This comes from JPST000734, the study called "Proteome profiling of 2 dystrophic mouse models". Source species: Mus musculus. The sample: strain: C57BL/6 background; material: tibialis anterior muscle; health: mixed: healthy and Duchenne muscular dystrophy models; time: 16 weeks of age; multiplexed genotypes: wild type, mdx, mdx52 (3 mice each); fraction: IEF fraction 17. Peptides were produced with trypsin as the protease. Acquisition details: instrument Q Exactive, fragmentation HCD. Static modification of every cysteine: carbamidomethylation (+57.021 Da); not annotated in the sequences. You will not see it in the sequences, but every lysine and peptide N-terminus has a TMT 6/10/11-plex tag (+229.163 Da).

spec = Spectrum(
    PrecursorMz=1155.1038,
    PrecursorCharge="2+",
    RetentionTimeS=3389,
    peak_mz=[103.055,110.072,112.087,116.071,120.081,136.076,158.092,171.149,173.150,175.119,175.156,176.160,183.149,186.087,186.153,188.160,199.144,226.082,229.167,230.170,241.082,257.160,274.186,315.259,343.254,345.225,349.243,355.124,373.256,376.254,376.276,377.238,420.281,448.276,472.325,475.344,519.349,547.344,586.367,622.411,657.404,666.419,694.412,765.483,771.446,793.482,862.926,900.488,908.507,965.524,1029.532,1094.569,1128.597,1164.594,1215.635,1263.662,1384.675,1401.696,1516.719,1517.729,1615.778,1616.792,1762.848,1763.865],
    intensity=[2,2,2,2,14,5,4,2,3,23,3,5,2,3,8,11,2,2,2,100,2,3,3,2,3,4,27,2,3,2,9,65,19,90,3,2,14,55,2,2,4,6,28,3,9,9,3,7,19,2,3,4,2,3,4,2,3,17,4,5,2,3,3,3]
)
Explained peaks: immonium R-NH3 (112.087), immonium F (120.081), y1-NH3 (158.092), internal VV-CO (171.149), y1 (175.119), internal NA (186.087), internal VV (199.144), tag ion (230.170), y2-NH3 (257.160), y2 (274.186), a1 (349.243), y3 (373.256), b1 (377.238), a2 (420.281), b2 (448.276), y4 (472.325), a3 (519.349), b3 (547.344), y5 (586.367), y6 (657.404), a4 (666.419), b4 (694.412), a5 (765.483), y7 (771.446), b5 (793.482), y8 (900.488), b6 (908.507), b7 (965.524), y9 (1029.532), b8 (1094.569), y10 (1128.597), y11 (1215.635), y13-NH3 (1384.675), y13 (1401.696), y14 (1516.719), y14 iso1 (1517.729), y15 (1615.778), y15 iso1 (1616.792), y16 (1762.848), y16 iso1 (1763.865)
Candidate: FAVFVN[Deamidated]GESVEENANVVVR
Match probability: 99%
Calculated monoisotopic mass: 2308.1902 Da
Precursor error: +1.2 ppm
Share of listed intensity explained: 87%
Backbone bonds with an ion: 18 of 18
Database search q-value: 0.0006
Taxon: Mus musculus
Neutral mass: 2308.193 Da
Order not shown by the fragments: none